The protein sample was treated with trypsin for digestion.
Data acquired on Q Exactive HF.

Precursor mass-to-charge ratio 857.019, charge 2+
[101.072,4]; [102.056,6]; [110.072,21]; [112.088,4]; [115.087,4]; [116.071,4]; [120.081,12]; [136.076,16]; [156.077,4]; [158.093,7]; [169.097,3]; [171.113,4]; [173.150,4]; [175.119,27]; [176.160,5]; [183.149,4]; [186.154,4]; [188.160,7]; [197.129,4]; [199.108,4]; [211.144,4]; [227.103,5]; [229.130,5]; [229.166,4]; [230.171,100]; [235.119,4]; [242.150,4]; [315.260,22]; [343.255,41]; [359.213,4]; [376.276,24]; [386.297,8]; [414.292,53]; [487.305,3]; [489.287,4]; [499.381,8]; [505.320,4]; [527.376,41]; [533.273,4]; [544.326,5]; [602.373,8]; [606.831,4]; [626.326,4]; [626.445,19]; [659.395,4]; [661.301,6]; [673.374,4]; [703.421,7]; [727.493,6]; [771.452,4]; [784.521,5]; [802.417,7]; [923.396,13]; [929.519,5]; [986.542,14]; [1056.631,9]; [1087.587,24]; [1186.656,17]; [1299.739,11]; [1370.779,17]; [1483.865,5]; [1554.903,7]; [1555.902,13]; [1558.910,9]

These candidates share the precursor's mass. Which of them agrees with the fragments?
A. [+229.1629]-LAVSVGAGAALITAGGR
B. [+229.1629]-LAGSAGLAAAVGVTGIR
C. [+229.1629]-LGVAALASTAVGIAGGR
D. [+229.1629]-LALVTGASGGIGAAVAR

Option: D; peptide: [+229.1629]-LALVTGASGGIGAAVAR. The number of matched b and y ions is 5 for A, 6 for B, 3 for C and 17 for D.

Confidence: almost certain
Identified fragments:
112.088: Imm-R-NH3
158.093: y1-NH3
171.113: internal GI
175.119: y1
229.130: y2-NH3
230.171: cleaved tag
242.150: internal IGA
315.260: a1
343.255: b1
386.297: a2
414.292: b2
487.305: y5
499.381: a3
527.376: b3
544.326: y6
626.445: b4
727.493: b5
771.452: y9
784.521: b6
929.519: y11
986.542: y12
1056.631: b10
1087.587: y13
1186.656: y14
1299.739: y15
1370.779: y16